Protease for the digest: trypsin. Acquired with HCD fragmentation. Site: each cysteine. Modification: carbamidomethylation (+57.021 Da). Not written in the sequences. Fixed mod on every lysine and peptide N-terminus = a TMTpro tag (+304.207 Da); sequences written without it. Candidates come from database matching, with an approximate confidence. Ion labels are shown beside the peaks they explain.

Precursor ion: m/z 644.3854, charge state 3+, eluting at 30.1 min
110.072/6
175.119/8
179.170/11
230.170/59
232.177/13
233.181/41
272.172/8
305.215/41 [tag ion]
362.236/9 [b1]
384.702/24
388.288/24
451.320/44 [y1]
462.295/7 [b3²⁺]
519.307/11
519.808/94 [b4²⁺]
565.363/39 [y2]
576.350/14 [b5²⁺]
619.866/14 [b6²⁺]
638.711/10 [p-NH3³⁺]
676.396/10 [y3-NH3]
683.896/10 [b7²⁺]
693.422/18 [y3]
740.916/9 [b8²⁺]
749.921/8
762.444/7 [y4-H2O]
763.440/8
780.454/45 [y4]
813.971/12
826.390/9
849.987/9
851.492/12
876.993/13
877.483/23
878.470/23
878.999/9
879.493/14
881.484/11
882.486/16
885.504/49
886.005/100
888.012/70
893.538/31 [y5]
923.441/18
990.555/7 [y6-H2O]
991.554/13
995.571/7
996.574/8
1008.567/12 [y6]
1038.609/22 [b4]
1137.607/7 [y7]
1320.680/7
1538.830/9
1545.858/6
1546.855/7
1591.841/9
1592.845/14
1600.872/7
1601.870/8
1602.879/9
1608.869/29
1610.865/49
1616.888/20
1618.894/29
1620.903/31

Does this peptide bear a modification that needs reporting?
No, none.

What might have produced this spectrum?
GKEDISQNK
Assignment confidence: very strong, 99%

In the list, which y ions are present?
y1, y2, y3, y4, y5, y6 and y7.

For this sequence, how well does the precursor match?
That is an error of +2.0 ppm, since the calculated m/z is 644.3841.